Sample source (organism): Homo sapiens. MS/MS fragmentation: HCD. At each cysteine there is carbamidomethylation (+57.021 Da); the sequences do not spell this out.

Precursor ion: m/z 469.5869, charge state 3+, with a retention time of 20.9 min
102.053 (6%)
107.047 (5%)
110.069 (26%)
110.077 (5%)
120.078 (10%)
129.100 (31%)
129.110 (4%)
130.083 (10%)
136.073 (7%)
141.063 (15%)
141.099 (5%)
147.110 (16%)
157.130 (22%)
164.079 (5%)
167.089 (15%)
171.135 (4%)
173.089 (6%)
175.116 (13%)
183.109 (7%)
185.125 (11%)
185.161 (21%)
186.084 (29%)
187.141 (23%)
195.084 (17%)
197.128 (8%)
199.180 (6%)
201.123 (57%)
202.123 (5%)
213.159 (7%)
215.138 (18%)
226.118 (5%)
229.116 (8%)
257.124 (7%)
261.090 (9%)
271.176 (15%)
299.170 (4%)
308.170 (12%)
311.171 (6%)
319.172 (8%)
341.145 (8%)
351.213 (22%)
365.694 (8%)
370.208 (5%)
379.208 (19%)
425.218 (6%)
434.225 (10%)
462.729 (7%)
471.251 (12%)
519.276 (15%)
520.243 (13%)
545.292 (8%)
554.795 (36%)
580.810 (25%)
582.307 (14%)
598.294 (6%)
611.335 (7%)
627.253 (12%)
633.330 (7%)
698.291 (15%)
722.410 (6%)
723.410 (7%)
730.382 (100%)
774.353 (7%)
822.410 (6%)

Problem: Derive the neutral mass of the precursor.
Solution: Subtract 1.00728 from the m/z and multiply the result by 3: 1405.739 Da.

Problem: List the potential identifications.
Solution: GGAIALGHPLGGSGSR
Posterior probability: 99%

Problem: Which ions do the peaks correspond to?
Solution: 730.382 [y8], 554.795 [y12 2+], 186.084 [b3], 110.069 [immonium H], 379.208 [internal ALGH], 519.276 [y11 2+], 271.176 [a4], 520.243 [y6], 175.116 [y1], 308.170 [internal LGH], 434.225 [y9 2+], 319.172 [y3], 365.694 [y8 2+], 633.330 [y7], 462.729 [y10 2+], 611.335 [y13 2+], 425.218 [y9-H2O 2+], 370.208 [b5], 299.170 [b4]

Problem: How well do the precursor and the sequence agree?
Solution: The error is -2.7 ppm, given a calculated m/z of 469.5881.

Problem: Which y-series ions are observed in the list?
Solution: y1, y3, y6, y7, y8, y9, y10, y11, y12 and y13.

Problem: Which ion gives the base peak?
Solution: The peak at m/z 730.382 belongs to y8, i.e. the last 8 residues (PLGGSGSR), charge 1+.